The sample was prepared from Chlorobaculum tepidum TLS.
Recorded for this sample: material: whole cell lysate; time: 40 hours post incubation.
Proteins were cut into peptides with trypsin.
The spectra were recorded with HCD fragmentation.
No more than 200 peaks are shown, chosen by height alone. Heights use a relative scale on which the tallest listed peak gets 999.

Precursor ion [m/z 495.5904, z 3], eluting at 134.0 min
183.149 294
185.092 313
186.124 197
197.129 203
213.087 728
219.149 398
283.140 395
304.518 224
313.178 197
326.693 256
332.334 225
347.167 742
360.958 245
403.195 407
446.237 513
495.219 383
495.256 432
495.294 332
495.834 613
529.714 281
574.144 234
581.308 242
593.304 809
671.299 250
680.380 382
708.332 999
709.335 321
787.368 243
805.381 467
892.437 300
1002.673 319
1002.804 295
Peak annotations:
  347.17 y3
  446.24 y4
  593.30 y5
  708.33 y6
  805.38 y7
  403.20 y7++
  581.31 b5
  680.38 b6
  787.37 y7-H2O
  185.09 internal PD-CO
  186.12 internal GK
  197.13 internal VP
  213.09 internal PD
  709.34 y6 iso1
Best match: FGKFTVPDFVGDR
Certainty: 99%
Also possible: none
Mods: none
Theoretical neutral mass: 1483.7460 Da
Mass error: +2.3 ppm
Matched intensity: 54%
Bond coverage: 6 of 12
Measured neutral mass: 1483.749 Da
Order not shown by the fragments: F1-T5, G11-R13